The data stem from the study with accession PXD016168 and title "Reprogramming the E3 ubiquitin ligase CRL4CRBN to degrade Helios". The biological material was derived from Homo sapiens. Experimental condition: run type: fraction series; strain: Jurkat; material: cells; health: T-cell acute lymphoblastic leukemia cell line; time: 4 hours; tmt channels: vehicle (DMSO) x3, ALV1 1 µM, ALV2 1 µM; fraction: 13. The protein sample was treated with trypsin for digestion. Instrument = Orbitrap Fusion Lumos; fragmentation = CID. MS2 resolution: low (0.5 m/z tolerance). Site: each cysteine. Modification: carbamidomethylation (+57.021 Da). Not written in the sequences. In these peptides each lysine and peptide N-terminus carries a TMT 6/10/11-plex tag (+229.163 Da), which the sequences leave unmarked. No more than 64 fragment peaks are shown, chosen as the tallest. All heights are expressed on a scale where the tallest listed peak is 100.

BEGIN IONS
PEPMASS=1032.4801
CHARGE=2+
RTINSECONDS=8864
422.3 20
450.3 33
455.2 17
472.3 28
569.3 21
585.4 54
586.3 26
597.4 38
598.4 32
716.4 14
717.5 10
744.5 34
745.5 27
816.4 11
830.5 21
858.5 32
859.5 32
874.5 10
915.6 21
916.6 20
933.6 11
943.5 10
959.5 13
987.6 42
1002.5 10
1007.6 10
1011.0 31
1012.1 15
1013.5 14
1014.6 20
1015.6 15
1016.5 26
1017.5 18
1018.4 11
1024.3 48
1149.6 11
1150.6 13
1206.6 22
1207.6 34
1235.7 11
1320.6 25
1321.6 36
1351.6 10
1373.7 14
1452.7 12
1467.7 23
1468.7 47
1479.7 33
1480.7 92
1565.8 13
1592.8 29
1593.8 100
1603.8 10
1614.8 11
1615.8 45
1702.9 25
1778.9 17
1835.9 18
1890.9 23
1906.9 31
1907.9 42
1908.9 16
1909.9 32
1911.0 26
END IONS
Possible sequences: {"GYFFNGDCCELPTVR": "almost certain"}
PTMs: only the fixed ones
Error: +0.6 ppm
Intensity explained: 35%
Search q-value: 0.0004
Source protein: Isoform 3 of Ligand-dependent corepressor (LCOR, Q96JN0-3)
Measured neutral mass: 2062.946 Da
Peak labels:
a2 422.3
b2 450.3
y4-NH3 455.2
y4 472.3
a3 569.3
y5 585.4
y5 13C 586.3
b3 597.4
a4 716.4
b4 744.5
a5 830.5
b5 858.5
y7 874.5
b6 915.6
b7-NH3 1013.5
y8-H2O 1016.5
y9 1149.6
y10 1206.6
y11 1320.6
y12 1467.7
b10 1479.7
b11 1592.8
y13 1614.8